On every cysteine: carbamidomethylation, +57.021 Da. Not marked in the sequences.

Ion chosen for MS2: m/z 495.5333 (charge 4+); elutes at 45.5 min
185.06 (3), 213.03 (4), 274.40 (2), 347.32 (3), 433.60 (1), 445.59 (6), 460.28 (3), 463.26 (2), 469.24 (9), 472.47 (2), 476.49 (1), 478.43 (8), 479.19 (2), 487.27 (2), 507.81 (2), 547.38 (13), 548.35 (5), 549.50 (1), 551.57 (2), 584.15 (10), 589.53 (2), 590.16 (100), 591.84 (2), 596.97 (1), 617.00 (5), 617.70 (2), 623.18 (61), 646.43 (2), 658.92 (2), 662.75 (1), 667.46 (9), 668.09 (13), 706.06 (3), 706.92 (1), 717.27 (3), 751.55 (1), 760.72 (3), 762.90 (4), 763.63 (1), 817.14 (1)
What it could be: {"IVDKLSYKEQEVSLLSK": "99%"}
Modifications: none; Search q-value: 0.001; Observed mass: 1978.104 Da; Residues the ladder does not order: I1-V2, D3-K4, S6-E11, L15-K17
What each peak is: y5 = 547.38 | b11^2 = 667.46 | b12^3 = 478.43 | y5 iso1 = 548.35 | y13^2 = 762.90 | b2 = 213.03 | y4 = 460.28 | y12^2 = 706.06 | y3 = 347.32 | b13^2 = 760.72 | y6 = 646.43

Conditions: Species sampled: Arabidopsis thaliana. Sample conditions: material: leaf; time: 6 weeks after germination; medium: soil, short-day; extract: Strep-Tactin XT affinity pull-down eluate. Enzyme: trypsin. MS instrument: Q Exactive HF | fragmentation: CID. Low-resolution MS/MS; allow 0.5 m/z on fragment masses.